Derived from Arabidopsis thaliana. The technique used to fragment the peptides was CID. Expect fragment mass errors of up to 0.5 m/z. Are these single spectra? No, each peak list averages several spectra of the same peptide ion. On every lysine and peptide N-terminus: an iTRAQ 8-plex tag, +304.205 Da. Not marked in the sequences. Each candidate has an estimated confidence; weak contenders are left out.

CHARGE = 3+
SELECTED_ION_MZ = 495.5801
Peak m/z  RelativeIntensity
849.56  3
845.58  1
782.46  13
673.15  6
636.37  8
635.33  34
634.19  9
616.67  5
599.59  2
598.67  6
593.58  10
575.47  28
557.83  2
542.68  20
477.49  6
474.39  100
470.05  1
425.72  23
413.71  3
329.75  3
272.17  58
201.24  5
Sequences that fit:
* NM[+15.9949]HFYAEPR [0.98]
Modified residues: oxidation on M2
Elemental formula: C59[13C]7H97N18[15N]O18S
Theoretical neutral mass: 1483.7185 Da
Explained intensity: 47%
Source protein: Chloroplast stem-loop binding protein of 41 kDa a, chloroplastic (CSP41A, Q9LYA9)
Residues: 345-353
Species: Arabidopsis thaliana
Order taken from the database: N1-H3, Y5-A6, P8-R9
Matched peaks: 201.24: y3++; 272.17: y2+; 425.72: b4++; 542.68: b6++; 635.33: y5+; 636.37: y5+ 13C; 782.46: y6+